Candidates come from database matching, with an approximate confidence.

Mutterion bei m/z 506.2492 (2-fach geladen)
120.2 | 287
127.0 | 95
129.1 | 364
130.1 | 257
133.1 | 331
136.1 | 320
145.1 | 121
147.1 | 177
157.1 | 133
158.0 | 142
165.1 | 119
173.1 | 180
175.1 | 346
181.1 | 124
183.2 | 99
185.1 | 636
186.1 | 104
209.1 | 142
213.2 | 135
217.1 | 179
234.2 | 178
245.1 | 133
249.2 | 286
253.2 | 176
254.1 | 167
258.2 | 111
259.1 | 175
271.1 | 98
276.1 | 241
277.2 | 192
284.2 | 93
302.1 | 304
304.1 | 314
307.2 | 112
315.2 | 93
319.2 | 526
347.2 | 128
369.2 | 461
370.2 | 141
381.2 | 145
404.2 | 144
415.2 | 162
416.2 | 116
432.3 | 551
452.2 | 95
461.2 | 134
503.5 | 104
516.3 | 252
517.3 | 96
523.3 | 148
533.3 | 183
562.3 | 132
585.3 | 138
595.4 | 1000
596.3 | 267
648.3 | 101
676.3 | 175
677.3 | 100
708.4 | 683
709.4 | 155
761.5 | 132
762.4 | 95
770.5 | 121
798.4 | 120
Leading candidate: DGMLYLGSR
How sure: 99%
Chemical formula: C43H70N12O14S | Explained intensity: 40% | Bonds covered: 6 of 8 | Protein match: E3 ubiquitin-protein ligase ZNRF1 (Znrf1, A0A8I5ZUZ1) | Residues: 113-121 | Measured neutral mass: 1010.484 Da | Order not fixed by the main ion series: D1-G2, G7-S8
Interpreted peaks:
| m/z | ion |
|---|---|
| 595.4 | y5 |
| 708.4 | y6 |
| 432.3 | y4 |
| 319.2 | y3 |
| 175.1 | y1 |
| 136.1 | immonium Y |
| 304.1 | b3 |
| 302.1 | y3-NH3 |
| 596.3 | y5 isotope |
| 276.1 | a3 |
| 173.1 | b2 |
| 415.2 | y4-NH3 |
| 709.4 | y6 isotope |
| 157.1 | y1-H2O |
| 562.3 | b5-H2O |
| 145.1 | a2 |

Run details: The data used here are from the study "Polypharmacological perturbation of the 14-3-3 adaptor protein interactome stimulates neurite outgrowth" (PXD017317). The sample under study is from Rattus norvegicus. Sample details: material: cortical neuron lysate; time: 7 days in vitro; extract: GST-14-3-3 epsilon pull-down. Protease: trypsin. Instrument = Orbitrap Fusion. Low-resolution MS/MS; allow 0.5 m/z on fragment masses.